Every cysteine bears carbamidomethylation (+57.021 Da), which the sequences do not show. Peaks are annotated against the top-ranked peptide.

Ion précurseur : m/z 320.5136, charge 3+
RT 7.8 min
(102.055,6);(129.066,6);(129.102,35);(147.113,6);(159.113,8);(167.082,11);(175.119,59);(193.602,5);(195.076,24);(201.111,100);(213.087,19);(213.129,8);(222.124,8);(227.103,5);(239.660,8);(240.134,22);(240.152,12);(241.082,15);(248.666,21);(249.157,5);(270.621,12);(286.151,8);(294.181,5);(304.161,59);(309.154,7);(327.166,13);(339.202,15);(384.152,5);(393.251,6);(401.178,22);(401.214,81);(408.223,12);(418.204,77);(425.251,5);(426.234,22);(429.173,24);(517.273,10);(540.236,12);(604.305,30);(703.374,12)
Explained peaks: {"immonium E": 102.055, "y1": 175.119, "b4-H2O^2": 213.129, "b2-NH3": 240.134, "y2-H2O": 286.151, "y2": 304.161, "b3-NH3": 339.202, "y3-NH3": 401.178, "y3": 418.204, "b4-H2O": 425.251, "b4-NH3": 426.234, "y4": 517.273, "y5": 604.305, "y6": 703.374}
Best hit: QKVSVNER
How sure: 99%
Mods: none | Theoretical neutral mass: 958.5196 Da | Precursor mass error: -0.6 ppm | Share of listed intensity explained: 43% | Source protein: Haptoglobin (HP, P00738) | Measured neutral mass: 958.519 Da | Stretches of unproven order: Q1-K2

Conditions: Species: Homo sapiens. Recorded for this sample: material: blood plasma; clinical group: obesity; extract: undepleted plasma digest. The enzyme used for digestion was trypsin. Fragmentation method: HCD.